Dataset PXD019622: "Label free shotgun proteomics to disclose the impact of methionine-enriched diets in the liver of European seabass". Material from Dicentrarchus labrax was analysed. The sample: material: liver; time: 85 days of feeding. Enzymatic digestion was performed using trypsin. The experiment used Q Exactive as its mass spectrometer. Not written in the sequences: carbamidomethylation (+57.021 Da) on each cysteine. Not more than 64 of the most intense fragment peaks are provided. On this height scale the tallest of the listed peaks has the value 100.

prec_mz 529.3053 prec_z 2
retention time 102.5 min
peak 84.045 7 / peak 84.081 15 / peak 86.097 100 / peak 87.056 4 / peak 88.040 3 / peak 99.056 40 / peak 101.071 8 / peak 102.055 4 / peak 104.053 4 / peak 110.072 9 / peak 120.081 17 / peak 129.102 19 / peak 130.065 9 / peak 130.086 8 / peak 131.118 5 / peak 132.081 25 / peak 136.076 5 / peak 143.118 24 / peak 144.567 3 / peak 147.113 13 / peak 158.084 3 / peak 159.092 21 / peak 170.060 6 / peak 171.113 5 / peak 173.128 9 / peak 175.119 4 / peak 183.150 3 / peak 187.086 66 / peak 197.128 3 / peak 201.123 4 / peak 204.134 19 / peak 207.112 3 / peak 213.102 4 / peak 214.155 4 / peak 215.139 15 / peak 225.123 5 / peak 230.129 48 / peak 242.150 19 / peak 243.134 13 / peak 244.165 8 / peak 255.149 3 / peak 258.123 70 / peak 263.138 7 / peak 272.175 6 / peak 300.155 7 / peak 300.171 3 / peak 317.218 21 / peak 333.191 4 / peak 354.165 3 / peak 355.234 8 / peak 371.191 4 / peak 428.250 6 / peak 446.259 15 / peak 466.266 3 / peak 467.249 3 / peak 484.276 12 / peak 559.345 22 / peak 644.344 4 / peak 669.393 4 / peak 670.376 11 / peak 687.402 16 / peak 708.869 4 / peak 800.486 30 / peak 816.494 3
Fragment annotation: 147.11 (y1 +K) | 204.13 (y2 +G) | 317.22 (y3 +L) | 446.26 (y4 +E) | 559.35 (y5 +I) | 687.40 (y6 +Q) | 800.49 (y7 +L) | 258.12 (b2 +AW) | 129.10 (y1-H2O) | 130.09 (y1-NH3) | 428.25 (y4-H2O) | 669.39 (y6-H2O) | 670.38 (y6-NH3) | 230.13 (a2) | 143.12 (int LG-CO) | 171.11 (int LG) | 214.16 (int LQ-CO) | 215.14 (int IE-CO) | 225.12 (int IE-H2O) | 242.15 (int LQ) | 243.13 (int IE) | 272.18 (int WL-CO) | 300.16 (int ELG) | 300.17 (int WL) | 355.23 (int LQI) | 371.19 (int QIE) | 484.28 (int LQIE) | 84.05 (immonium E-H2O) | 84.08 (immonium K-NH3) | 86.10 (immonium L/I) | 101.07 (immonium Q) | 102.06 (immonium E) | 159.09 (immonium W)
Peptide call: AWLQIELGK
Estimated probability: 99%
Not ruled out: none in contention
PTMs: none; Molecular formula: C50H80N12O13; Precursor error: -0.7 ppm; Share of listed intensity explained: 68%; Species: Dicentrarchus labrax; Observed mass: 1056.596 Da; Order taken from the database: A1-W2